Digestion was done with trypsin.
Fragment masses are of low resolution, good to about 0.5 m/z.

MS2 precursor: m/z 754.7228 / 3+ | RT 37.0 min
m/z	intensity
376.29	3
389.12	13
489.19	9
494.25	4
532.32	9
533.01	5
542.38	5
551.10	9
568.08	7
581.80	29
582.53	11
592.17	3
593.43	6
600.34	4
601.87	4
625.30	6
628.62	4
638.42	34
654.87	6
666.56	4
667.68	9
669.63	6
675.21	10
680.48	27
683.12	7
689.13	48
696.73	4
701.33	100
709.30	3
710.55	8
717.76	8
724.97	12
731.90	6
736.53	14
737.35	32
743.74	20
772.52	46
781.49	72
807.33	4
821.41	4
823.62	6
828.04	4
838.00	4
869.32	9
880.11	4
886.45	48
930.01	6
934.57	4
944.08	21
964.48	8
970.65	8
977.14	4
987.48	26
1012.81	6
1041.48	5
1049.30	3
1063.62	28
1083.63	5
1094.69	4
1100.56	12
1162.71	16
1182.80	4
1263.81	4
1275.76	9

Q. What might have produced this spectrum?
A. EDVWHALIVVITNAPDLHGY
Estimated confidence: very strong, 99%
Next best: none in contention

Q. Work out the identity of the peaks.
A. 376.29 = y3, 489.19 = y4, 701.33 = y6, 772.52 = y7, 886.45 = y8, 987.48 = y9, 494.25 = y9(2+), 1100.56 = y10, 551.10 = y10(2+), 600.34 = y11(2+), 964.48 = b8, 1063.62 = b9, 532.32 = b9(2+), 1162.71 = b10, 581.80 = b10(2+), 1275.76 = b11, 638.42 = b11(2+), 689.13 = b12(2+), 781.49 = b14(2+), 944.08 = b17(2+), 1012.81 = b18(2+)